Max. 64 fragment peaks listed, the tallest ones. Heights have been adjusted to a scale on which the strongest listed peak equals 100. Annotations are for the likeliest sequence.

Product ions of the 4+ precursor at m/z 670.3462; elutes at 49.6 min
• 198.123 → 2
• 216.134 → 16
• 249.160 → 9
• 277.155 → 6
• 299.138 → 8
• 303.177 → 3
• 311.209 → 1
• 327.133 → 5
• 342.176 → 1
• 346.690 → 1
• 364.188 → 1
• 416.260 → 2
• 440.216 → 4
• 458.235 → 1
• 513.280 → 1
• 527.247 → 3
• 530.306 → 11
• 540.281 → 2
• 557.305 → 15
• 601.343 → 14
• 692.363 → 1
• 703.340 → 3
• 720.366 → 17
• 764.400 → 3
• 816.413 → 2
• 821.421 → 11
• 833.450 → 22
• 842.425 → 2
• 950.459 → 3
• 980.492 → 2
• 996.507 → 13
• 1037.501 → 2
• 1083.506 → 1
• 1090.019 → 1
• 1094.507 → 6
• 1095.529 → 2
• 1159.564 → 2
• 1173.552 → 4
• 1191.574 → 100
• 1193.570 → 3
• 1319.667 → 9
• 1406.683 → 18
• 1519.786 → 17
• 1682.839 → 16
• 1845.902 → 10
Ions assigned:
m/z 303.18: y2
m/z 416.26: y3
m/z 530.31: y4
m/z 601.34: y5
m/z 764.40: y6
m/z 821.42: y7
m/z 950.46: y8
m/z 1037.50: y9
m/z 1094.51: y10
m/z 1191.57: y11
m/z 1319.67: y12
m/z 1406.68: y13
m/z 1519.79: y14
m/z 1682.84: y15
m/z 1845.90: y16
m/z 216.13: b2
m/z 458.24: b5
m/z 557.31: b6
m/z 720.37: b7
m/z 833.45: b8
m/z 996.51: b9
m/z 1159.56: b10
m/z 513.28: y4-NH3
m/z 1173.55: y11-H2O
m/z 198.12: b2-H2O
m/z 440.22: b5-H2O
m/z 540.28: b6-NH3
m/z 703.34: b7-NH3
m/z 816.41: b8-NH3
m/z 249.16: internal YL-CO
m/z 277.16: internal YL
m/z 299.14: internal YY-CO
m/z 327.13: internal YY
m/z 342.18: internal AGNV
m/z 364.19: internal YLS
m/z 527.25: internal YYLS
Best match: SKAGNVYLYYLSKPGSEGYANIQR 0.99
PTMs: none
Chemical formula: C121H184N32O37
Monoisotopic mass: 2677.3500 Da
Explained intensity: 96%
Cleavages seen: 19 of 23
Protein: Fucose-specific lectin (SMACR_08704, A0A8S8ZP26)
Residues: 238-261
Order not shown by the fragments: S1-K2, A3-N5, Q23-R24

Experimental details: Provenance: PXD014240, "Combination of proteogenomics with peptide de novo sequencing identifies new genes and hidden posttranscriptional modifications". Material from Sordaria macrospora was analysed. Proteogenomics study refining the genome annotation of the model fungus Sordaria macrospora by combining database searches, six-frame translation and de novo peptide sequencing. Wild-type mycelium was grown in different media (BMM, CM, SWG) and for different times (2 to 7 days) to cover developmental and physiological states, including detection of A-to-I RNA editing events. Sample details: strain: R19027 (wild type); genotype: wild type; genome: PRJNA391581; material: mycelium; time: 7 days; medium: BMM liquid medium; method: trypsin digestion, pH 8. Proteins were proteolysed with trypsin.